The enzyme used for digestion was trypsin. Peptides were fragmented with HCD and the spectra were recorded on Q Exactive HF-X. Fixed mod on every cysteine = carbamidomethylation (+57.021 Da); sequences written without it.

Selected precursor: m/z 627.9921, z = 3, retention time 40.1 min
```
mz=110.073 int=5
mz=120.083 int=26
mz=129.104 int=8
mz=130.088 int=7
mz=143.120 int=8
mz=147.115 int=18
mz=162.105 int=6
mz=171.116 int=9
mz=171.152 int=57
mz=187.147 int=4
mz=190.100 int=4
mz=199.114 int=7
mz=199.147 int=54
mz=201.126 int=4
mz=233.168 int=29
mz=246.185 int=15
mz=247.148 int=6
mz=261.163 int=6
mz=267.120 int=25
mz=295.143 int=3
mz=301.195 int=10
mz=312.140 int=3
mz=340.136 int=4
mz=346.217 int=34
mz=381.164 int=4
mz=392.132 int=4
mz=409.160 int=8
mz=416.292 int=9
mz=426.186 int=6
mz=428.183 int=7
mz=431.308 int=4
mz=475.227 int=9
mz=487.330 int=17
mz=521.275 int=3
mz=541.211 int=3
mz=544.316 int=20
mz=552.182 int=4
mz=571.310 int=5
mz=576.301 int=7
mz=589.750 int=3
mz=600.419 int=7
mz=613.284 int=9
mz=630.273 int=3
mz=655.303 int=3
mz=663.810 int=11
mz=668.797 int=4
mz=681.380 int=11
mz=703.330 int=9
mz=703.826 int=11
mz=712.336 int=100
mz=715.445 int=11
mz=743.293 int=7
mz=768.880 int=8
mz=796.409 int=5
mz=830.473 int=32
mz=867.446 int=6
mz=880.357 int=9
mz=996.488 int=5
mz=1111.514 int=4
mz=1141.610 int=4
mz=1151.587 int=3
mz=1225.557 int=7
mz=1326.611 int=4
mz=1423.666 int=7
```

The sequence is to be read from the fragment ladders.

The uncharged mass of the precursor at m/z 627.9921 (3+) is 1880.954 Da.

Stepping through the y ions from the C-terminus, beginning from water plus a proton (19.018):
y1 147.115: +128.097 = K
y2 246.185: +99.070 = V
y? 544.316: +298.131 = a gap of unknown composition
y? 681.380: +137.064 = H
y? 796.409: +115.029 = D
y? 867.446: +71.037 = A
y? 996.488: +129.042 = E
y? 1111.514: +115.026 = D
y? 1225.557: +114.043 = N
y? 1326.611: +101.054 = T
y? 1423.666: +97.055 = P
Taking the last y ion from MH+ leaves 458.30 = a gap of unknown composition

Here is the b series, read from the N-terminus and starting from a proton (1.007):
b2 199.147: +198.140 = possibly V + V
b3 346.217: +147.070 = F

Joining the ladders at b 346.217 and y 1423.666: 113.09 = L/I

Result: {198.140}FLPTNDEADH{298.131}VK, incomplete where a mass is shown. Any L could be I.

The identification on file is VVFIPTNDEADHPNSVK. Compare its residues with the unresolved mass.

VV weighs 198.137, for the gap of 198.140.
PNS weighs 298.128, for the gap of 298.131.
Calculated mass 1880.927 Da; observed 1880.954 Da.

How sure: almost certain, 99%
Fragment assignments: y_13++ = 712.336 | a_2 = 171.152 | b_2 = 199.147 | b_3 = 346.217 | FI-CO internal = 233.168 | F immonium = 120.083 | y_5 = 544.316 | y_1 = 147.115 | y_2 = 246.185 | y_6 = 681.380 | y_13-NH3++ = 703.826 | y_12++ = 663.810 | y_13-H2O++ = 703.330 | y_11++ = 613.284 | y_14++ = 768.880 | y_1-H2O = 129.104 | PTND internal = 428.183 | y_13 = 1423.666 | y_1-NH3 = 130.088 | y_11 = 1225.557 | y_8 = 867.446 | VF internal = 247.148 | FI internal = 261.163 | H immonium = 110.073 | y_9 = 996.488 | y_7 = 796.409 | y_10 = 1111.514 | y_12 = 1326.611